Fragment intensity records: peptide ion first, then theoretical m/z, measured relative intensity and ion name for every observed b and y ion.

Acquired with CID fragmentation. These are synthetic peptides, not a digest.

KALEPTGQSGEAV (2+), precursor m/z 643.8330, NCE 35
189.123 2 [y(2)]
200.139 1 [b(2)]
313.223 6 [b(3)]
318.166 1 [y(3)]
349.198 1 [b(7)²⁺]
375.187 1 [y(4)]
413.227 1 [b(8)²⁺]
442.266 43 [b(4)]
456.743 1 [b(9)²⁺]
462.219 6 [y(5)]
485.254 1 [b(10)²⁺]
539.319 1 [b(5)]
549.775 24 [b(11)²⁺]
585.293 100 [b(12)²⁺]
590.278 2 [y(6)]
640.366 1 [b(6)]
647.299 1 [y(7)]
697.388 3 [b(7)]
748.347 1 [y(8)]
825.446 16 [b(8)]
845.400 51 [y(9)]
912.479 7 [b(9)]
969.500 3 [b(10)]
974.443 11 [y(10)]
1087.527 1 [y(11)]
1098.543 24 [b(11)]
1158.564 1 [y(12)]
1169.580 3 [b(12)]

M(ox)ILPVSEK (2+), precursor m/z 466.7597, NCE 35
147.113 1 [y(1)]
261.127 36 [b(2)]
276.155 1 [y(2)]
280.158 2 [y(5)²⁺]
336.700 2 [y(6)²⁺]
363.187 6 [y(3)]
374.211 42 [b(3)]
462.256 1 [y(4)]
471.264 1 [b(4)]
559.309 81 [y(5)]
570.332 3 [b(5)]
657.364 1 [b(6)]
672.393 100 [y(6)]
785.477 4 [y(7)]
786.407 3 [b(7)]

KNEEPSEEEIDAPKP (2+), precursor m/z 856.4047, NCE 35
243.145 1 [b(2)]
244.166 3 [y(2)]
341.218 8 [y(3)]
372.188 2 [b(3)]
385.208 1 [y(7)²⁺]
412.255 29 [y(4)]
472.204 1 [b(8)²⁺]
501.230 16 [b(4)]
514.251 1 [y(9)²⁺]
527.282 9 [y(5)]
593.267 2 [b(10)²⁺]
598.283 3 [b(5)]
606.293 3 [y(11)²⁺]
640.366 10 [y(6)]
685.315 8 [b(6)]
686.299 7 [b(12)²⁺]
734.826 5 [b(13)²⁺]
735.336 3 [y(13)²⁺]
769.409 11 [y(7)]
792.357 27 [y(14)²⁺]
798.873 22 [b(14)²⁺]
814.358 13 [b(7)]
898.452 8 [y(8)]
943.400 10 [b(8)]
1027.494 4 [y(9)]
1072.443 14 [b(9)]
1114.526 5 [y(10)]
1185.527 21 [b(10)]
1211.579 100 [y(11)]
1300.554 72 [b(11)]
1340.622 16 [y(12)]
1371.591 98 [b(12)]
1468.644 3 [b(13)]
1469.664 10 [y(13)]
1583.707 14 [y(14)]
1596.739 4 [b(14)]

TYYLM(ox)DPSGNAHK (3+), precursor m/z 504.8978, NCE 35
147.113 1 [y(1)]
235.130 1 [y(4)²⁺]
263.640 1 [y(5)²⁺]
265.118 17 [b(2)]
284.172 1 [y(2)]
307.156 1 [y(6)²⁺]
355.683 12 [y(7)²⁺]
413.196 1 [y(8)²⁺]
428.182 4 [b(3)]
469.252 1 [y(4)]
486.714 5 [y(9)²⁺]
526.273 1 [y(5)]
541.266 1 [b(4)]
543.256 15 [y(10)²⁺]
613.305 1 [y(6)]
624.788 100 [y(11)²⁺]
683.790 1 [b(12)²⁺]
688.301 1 [b(5)]
706.319 5 [y(12)²⁺]
710.358 5 [y(7)]
803.328 4 [b(6)]
825.385 1 [y(8)]
900.381 1 [b(7)]
972.420 1 [y(9)]
987.413 1 [b(8)]
1229.514 1 [b(11)]

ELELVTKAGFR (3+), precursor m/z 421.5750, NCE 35
161.597 1 [y(2)²⁺]
175.119 1 [y(1)]
190.108 2 [y(3)²⁺]
243.134 2 [b(2)]
289.674 9 [y(5)²⁺]
322.187 3 [y(2)]
340.198 92 [y(6)²⁺]
372.177 1 [b(3)]
379.209 18 [y(3)]
389.732 100 [y(7)²⁺]
407.239 1 [b(7)²⁺]
446.274 61 [y(8)²⁺]
450.246 28 [y(4)]
471.269 1 [b(9)²⁺]
485.261 1 [b(4)]
510.795 21 [y(9)²⁺]
544.803 1 [b(10)²⁺]
567.338 15 [y(10)²⁺]
578.341 1 [y(5)]
584.329 1 [b(5)]
679.389 1 [y(6)]
685.377 1 [b(6)]
778.457 1 [y(7)]
813.472 1 [b(7)]

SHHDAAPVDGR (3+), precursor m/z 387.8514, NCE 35
113.053 1 [b(2)²⁺]
116.574 1 [y(2)²⁺]
174.087 1 [y(3)²⁺]
175.119 2 [y(1)]
225.098 1 [b(2)]
232.140 6 [y(2)]
239.096 1 [b(4)²⁺]
272.148 100 [y(5)²⁺]
274.614 11 [b(5)²⁺]
307.666 8 [y(6)²⁺]
310.133 58 [b(6)²⁺]
343.185 1 [y(7)²⁺]
347.167 10 [y(3)]
358.659 11 [b(7)²⁺]
362.157 2 [b(3)]
400.698 1 [y(8)²⁺]
408.193 6 [b(8)²⁺]
446.236 7 [y(4)]
465.707 9 [b(9)²⁺]
469.228 2 [y(9)²⁺]
477.184 1 [b(4)]
494.218 1 [b(10)²⁺]
537.757 1 [y(10)²⁺]
543.289 35 [y(5)]
548.221 5 [b(5)]
614.326 1 [y(6)]
619.258 31 [b(6)]
685.363 1 [y(7)]
716.311 1 [b(7)]

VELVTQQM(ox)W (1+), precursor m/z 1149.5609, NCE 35
342.202 5 [b(3)]
352.133 2 [y(2)]
441.271 12 [b(4)]
480.191 30 [y(3)]
542.318 29 [b(5)]
608.250 19 [y(4)]
670.377 50 [b(6)]
709.297 100 [y(5)]
798.436 59 [b(7)]
808.366 15 [y(6)]
921.450 45 [y(7)]
945.471 96 [b(8)]
1050.492 2 [y(8)]

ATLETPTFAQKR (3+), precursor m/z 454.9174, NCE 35
152.111 1 [y(2)²⁺]
173.092 7 [b(2)]
175.119 1 [y(1)]
216.140 1 [y(3)²⁺]
251.658 1 [y(4)²⁺]
286.176 1 [b(3)]
303.214 1 [y(2)]
325.193 1 [y(5)²⁺]
375.716 1 [y(6)²⁺]
415.219 2 [b(4)]
424.243 3 [y(7)²⁺]
431.272 6 [y(3)]
474.767 9 [y(8)²⁺]
502.310 1 [y(4)]
516.266 1 [b(5)]
539.288 20 [y(9)²⁺]
595.830 100 [y(10)²⁺]
646.354 3 [y(11)²⁺]
649.378 1 [y(5)]
714.367 1 [b(7)]
750.426 1 [y(6)]
847.478 1 [y(7)]
861.435 1 [b(8)]
932.472 1 [b(9)]
948.526 1 [y(8)]
1060.531 1 [b(10)]
1077.569 1 [y(9)]

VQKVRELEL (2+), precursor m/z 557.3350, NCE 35
228.134 21 [b(2)]
228.152 21 [b(4)²⁺]
261.145 3 [y(2)]
356.229 3 [b(3)]
370.724 1 [b(6)²⁺]
374.229 1 [y(3)]
379.724 1 [y(6)²⁺]
427.266 8 [b(7)²⁺]
443.771 30 [y(7)²⁺]
455.298 9 [b(4)]
491.788 100 [b(8)²⁺]
503.271 1 [y(4)]
507.801 14 [y(8)²⁺]
611.399 5 [b(5)]
659.372 19 [y(5)]
740.441 6 [b(6)]
758.441 32 [y(6)]
853.525 21 [b(7)]
886.536 57 [y(7)]
982.568 4 [b(8)]
1014.594 1 [y(8)]

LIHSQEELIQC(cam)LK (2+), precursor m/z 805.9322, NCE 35
227.175 1 [b(2)]
260.197 1 [y(2)]
364.234 12 [b(3)]
419.209 1 [b(7)²⁺]
420.228 8 [y(3)]
451.266 3 [b(4)]
452.252 1 [y(7)²⁺]
475.751 1 [b(8)²⁺]
532.293 2 [b(9)²⁺]
548.286 13 [y(4)]
579.325 4 [b(5)]
596.322 1 [b(10)²⁺]
624.319 1 [y(10)²⁺]
661.370 10 [y(5)]
676.337 3 [b(11)²⁺]
692.848 100 [y(11)²⁺]
708.367 6 [b(6)]
732.879 1 [b(12)²⁺]
749.390 5 [y(12)²⁺]
774.454 12 [y(6)]
837.410 7 [b(7)]
903.497 9 [y(7)]
950.494 11 [b(8)]
1032.539 14 [y(8)]
1063.578 19 [b(9)]
1160.598 9 [y(9)]
1191.637 8 [b(10)]
1247.630 30 [y(10)]
1351.667 2 [b(11)]
1384.689 3 [y(11)]
1464.752 3 [b(12)]
1497.773 1 [y(12)]

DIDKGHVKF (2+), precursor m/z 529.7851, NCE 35
166.086 2 [y(1)]
229.118 6 [b(2)]
265.134 1 [b(5)²⁺]
265.658 1 [y(4)²⁺]
294.169 19 [y(5)²⁺]
294.181 19 [y(2)]
333.664 5 [b(6)²⁺]
344.145 4 [b(3)]
358.216 6 [y(6)²⁺]
383.198 3 [b(7)²⁺]
393.250 7 [y(3)]
415.730 16 [y(7)²⁺]
447.246 100 [b(8)²⁺]
472.240 25 [b(4)]
472.272 25 [y(8)²⁺]
530.309 1 [y(4)]
587.330 12 [y(5)]
666.321 20 [b(6)]
715.425 13 [y(6)]
765.389 50 [b(7)]
830.452 18 [y(7)]
893.484 2 [b(8)]
943.536 1 [y(8)]

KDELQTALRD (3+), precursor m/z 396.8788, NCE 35
134.045 13 [y(1)]
187.090 2 [b(3)²⁺]
202.119 2 [y(3)²⁺]
237.637 7 [y(4)²⁺]
244.129 5 [b(2)]
288.161 19 [y(5)²⁺]
290.146 13 [y(2)]
307.661 43 [b(5)²⁺]
352.190 18 [y(6)²⁺]
358.185 27 [b(6)²⁺]
373.172 14 [b(3)]
403.230 100 [y(3)]
450.245 6 [b(8)²⁺]
474.267 45 [y(4)]
486.256 31 [b(4)]
528.296 22 [b(9)²⁺]
575.315 51 [y(5)]
614.314 18 [b(5)]
703.373 1 [y(6)]
715.362 7 [b(6)]
786.399 1 [b(7)]